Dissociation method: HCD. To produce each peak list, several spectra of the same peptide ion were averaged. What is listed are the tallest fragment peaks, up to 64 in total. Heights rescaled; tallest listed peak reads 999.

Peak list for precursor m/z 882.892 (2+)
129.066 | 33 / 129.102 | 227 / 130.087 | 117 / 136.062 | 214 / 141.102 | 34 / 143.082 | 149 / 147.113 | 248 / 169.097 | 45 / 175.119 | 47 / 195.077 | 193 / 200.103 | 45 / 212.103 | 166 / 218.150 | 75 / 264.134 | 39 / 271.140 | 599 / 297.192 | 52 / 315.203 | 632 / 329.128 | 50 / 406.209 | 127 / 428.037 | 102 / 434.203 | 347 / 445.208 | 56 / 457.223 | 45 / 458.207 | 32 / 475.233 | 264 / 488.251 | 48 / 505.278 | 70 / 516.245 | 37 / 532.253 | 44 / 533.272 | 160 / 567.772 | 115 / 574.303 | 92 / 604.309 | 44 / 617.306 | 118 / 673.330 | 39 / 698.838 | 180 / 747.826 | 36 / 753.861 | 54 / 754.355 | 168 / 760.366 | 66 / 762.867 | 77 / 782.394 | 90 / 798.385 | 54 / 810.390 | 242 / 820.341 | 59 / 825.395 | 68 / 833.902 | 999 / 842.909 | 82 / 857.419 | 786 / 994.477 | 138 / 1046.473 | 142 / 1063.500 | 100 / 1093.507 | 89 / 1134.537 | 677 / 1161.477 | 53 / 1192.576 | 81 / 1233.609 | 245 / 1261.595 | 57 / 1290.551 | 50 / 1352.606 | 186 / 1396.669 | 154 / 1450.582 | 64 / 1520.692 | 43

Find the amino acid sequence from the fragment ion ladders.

Given a precursor m/z of 882.892 and a charge of 2+, the neutral mass equals 1763.769 Da.

y-ion series, C-terminus onward, starting at 19.018 (water plus a proton):
y1 147.113: +128.095 = K
y2 218.150: +71.037 = A
y3 315.203: +97.053 = P
y? 475.233: +160.030 = a gap that could be C + G
y? 574.303: +99.070 = V
y? 760.366: +186.063 = a gap that could be W, or A + D, or E + G
y? 857.419: +97.053 = P
y? 994.477: +137.058 = H
y? 1161.477: +167.000 = S(+79.97)
From the last y ion to the intact peptide (MH+): 603.30 = a gap, left open

b series, read from the N-terminus, beginning at a proton (1.007):
b2 143.082: +142.075 = maybe A + A
b3 271.140: +128.058 = Q
b4 434.203: +163.063 = Y
b5 533.272: +99.069 = V
b6 604.309: +71.037 = A
b? 1290.551: +686.242 = a gap, left open
b? 1450.582: +160.031 = a gap that could be C + G
Spacing between the final b ion and MH+ minus water: 296.18 = a gap, left open

Together the steps give (142.075 Da)QYVAS[Phospho]HP(186.063 Da)V(160.031 Da)PAK, with each open stretch written as its mass.

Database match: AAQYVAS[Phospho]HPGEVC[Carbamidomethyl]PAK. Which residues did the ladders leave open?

142.075 Da is AA, whose residues add up to 142.074.
186.063 Da is GE, whose residues add up to 186.064.
160.031 Da is C[Carbamidomethyl], whose residues add up to 160.031.
Calculated mass 1763.770 Da; observed 1763.769 Da.

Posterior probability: 0.99
Peak identities: 147.113 (y1) | 218.150 (y2) | 315.203 (y3) | 475.233 (y4) | 574.303 (y5) | 760.366 (y7) | 857.419 (y8) | 994.477 (y9) | 1161.477 (y10) | 747.826 (y13++) | 143.082 (b2) | 271.140 (b3) | 434.203 (b4) | 533.272 (b5) | 604.309 (b6) | 1290.551 (b12) | 1450.582 (b13) | 129.102 (y1-H2O) | 130.087 (y1-NH3) | 297.192 (y3-H2O) | 457.223 (y4-H2O) | 458.207 (y4-NH3) | 1063.500 (y10-H3PO4) | 532.253 (y10-H3PO4++) | 1134.537 (y11-H3PO4) | 567.772 (y11-H3PO4++) | 1233.609 (y12-H3PO4) | 617.306 (y12-H3PO4++) | 1396.669 (y13-H3PO4) | 698.838 (y13-H3PO4++) | 762.867 (y14-H3PO4++) | 798.385 (y15-H3PO4++) | 516.245 (b5-NH3) | 673.330 (b7-H3PO4) | 810.390 (b8-H3PO4) | 1093.507 (b11-H3PO4) | 1192.576 (b12-H3PO4) | 1352.606 (b13-H3PO4) | 1520.692 (b15-H3PO4) | 406.209 (a4) | 505.278 (a5) | 833.902 (precursor-H3PO4++) | 141.102 (internal PA-CO) | 169.097 (internal PA) | 200.103 (internal AQ) | 329.128 (internal C[Carbamidomethyl]PA)